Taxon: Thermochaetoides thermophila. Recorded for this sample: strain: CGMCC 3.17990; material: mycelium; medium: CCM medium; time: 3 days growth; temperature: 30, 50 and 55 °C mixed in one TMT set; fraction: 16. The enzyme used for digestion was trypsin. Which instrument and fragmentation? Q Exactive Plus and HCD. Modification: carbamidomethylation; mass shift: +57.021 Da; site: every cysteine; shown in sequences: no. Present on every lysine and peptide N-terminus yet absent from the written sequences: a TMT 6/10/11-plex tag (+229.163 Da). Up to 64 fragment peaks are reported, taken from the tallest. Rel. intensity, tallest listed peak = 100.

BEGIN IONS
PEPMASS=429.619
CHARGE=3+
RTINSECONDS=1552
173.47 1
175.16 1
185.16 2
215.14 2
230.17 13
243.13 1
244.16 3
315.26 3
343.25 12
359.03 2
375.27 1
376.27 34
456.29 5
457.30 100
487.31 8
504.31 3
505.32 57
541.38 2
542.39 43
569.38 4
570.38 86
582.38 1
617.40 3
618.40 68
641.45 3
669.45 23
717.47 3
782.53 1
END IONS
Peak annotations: 457.30 is b2, 570.38 is b3, 618.40 is y3, 505.32 is y2, 542.39 is a3, 376.27 is y1, 669.45 is b4, 230.17 is whole tag, 343.25 is b1, 487.31 is y2-H2O, 641.45 is a4, 315.26 is a1, 244.16 is y2-H2O^2, 717.47 is y4, 215.14 is IE-CO internal, 782.53 is b5, 243.13 is IE internal
Top hit: LNIVIEK
Certainty: 99%
Lower-ranked matches: none close
Mods: only the fixed ones
Bond coverage: 6 of 6
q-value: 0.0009
Protein's organism: Chaetomium thermophilum
Order not shown by the fragments: none